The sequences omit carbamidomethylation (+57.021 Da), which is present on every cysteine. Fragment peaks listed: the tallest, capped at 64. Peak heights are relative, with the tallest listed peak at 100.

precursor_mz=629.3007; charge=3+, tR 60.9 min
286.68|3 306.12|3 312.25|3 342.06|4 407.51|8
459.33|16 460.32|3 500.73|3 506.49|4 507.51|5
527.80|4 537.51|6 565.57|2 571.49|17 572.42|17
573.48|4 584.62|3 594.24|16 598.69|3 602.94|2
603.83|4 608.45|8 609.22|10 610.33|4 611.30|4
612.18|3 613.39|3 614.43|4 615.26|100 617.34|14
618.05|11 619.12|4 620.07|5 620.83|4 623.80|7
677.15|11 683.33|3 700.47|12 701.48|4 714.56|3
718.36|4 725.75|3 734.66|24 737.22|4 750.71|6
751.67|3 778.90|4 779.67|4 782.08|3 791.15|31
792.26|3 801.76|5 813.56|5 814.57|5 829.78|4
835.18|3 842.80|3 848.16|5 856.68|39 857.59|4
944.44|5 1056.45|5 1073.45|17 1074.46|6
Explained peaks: y13^2 or b13^2 at 856.68, y12^2 at 791.15, y11^2 at 734.66, b8 at 1073.45, y13^3 or b13^3 at 571.49, y4 at 572.42, y3 at 459.33, b9^2 at 594.24, y5 at 700.47, y10^2 at 677.15, y9^2 at 608.45, b8 isotope at 1074.46, y6 at 813.56, b7 at 944.44, y4 isotope at 573.48, y5 isotope at 701.48, b2 at 306.12, y3 isotope at 460.32, y2 at 312.25
Sequence: (carb)-MMLDHCLELQLFHR
Certainty: strong, 90%
Modifications: carbamylation on the N-terminus; Chemical formula: C81H128N24O22S3; Error: +0.3 ppm; Share of listed intensity explained: 45%; Protein match: Spectrin alpha chain, non-erythrocytic 1 (Sptan1, P16546); Position in protein: 1439-1452; Species: Mus musculus; Precursor neutral mass: 1884.880 Da

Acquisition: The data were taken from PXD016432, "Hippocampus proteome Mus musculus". The sample is from Mus musculus. Peptides were produced with trypsin as the protease. MS2 spectra: CID, acquired on Orbitrap Fusion ETD. Fragment tolerance: 0.5 m/z.